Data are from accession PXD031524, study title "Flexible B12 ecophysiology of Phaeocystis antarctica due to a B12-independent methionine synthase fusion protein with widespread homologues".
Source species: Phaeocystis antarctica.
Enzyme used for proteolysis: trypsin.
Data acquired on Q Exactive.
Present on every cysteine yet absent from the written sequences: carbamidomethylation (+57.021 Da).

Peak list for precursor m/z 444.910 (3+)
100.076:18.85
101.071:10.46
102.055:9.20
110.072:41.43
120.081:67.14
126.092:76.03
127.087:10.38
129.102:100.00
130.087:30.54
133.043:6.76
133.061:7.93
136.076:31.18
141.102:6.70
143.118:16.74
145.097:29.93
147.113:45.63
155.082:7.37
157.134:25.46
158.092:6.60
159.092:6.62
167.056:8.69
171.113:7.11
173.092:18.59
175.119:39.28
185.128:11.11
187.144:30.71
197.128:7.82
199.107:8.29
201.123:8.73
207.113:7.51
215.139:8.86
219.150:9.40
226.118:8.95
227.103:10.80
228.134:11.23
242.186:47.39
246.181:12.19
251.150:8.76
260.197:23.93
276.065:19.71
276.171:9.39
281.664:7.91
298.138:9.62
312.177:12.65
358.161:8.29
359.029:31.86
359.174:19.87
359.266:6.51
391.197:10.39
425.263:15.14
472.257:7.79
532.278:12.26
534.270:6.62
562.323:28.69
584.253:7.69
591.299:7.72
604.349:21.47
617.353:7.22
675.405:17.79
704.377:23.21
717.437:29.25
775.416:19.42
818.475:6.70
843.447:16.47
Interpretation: VFKDPEIEDLK - 90%
Theoretical neutral mass: 1331.6973 Da | Share of listed intensity explained: 30% | Cleavages seen: 4 of 10 | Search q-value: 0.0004 | Protein's organism: Phaeocystis antarctica | Order not shown by the fragments: V1-D4, P5-E6, I7-D9
Explained peaks:
147.113: y1 +K
260.197: y2 +L
617.353: y5 +IED
843.447: y7 +PE
129.102: y1-H2O
130.087: y1-NH3
242.186: y2-H2O
472.257: b4-H2O
219.150: a2
102.055: imm E
120.081: imm F